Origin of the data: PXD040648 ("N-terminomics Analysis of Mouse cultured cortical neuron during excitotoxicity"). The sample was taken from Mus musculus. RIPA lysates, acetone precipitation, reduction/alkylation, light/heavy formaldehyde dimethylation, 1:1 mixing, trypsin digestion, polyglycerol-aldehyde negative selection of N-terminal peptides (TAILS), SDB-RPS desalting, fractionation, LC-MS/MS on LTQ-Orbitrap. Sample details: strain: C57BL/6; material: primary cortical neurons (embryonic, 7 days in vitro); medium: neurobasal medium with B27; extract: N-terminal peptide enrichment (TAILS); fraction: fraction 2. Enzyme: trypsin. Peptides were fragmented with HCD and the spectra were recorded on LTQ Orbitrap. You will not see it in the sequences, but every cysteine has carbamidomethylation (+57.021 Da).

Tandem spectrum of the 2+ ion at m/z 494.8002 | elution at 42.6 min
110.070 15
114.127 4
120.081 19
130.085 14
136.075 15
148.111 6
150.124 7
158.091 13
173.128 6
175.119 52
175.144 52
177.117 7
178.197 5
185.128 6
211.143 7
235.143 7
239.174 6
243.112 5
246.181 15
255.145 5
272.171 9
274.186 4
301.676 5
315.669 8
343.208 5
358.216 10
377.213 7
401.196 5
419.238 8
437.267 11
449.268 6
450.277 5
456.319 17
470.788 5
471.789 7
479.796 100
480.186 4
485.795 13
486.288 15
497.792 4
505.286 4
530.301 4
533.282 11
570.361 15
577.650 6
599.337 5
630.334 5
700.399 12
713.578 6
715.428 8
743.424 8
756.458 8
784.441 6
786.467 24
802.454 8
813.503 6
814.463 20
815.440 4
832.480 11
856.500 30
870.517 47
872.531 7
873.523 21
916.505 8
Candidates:
#1 [Dimethyl]-FRSNLPAK[Dimethyl] (0.60)
#2 [Dimethyl]-FRSNPLAK[Dimethyl] (0.30)
These differ by one swap of neighbours.
Neutral mass: 987.586 Da
Labelled peaks for the first candidate:
ion	m/z
Imm-F	120.081
a1	148.111
y1	175.144
y2	246.181
b3	419.238
y4	456.319
precursor-H2O(2+)	485.795
precursor-NH3(2+)	486.288
a4	505.286
b4	533.282
y5	570.361
a6	715.428
b6	743.424
a7	786.467
y7	813.503
b7	814.463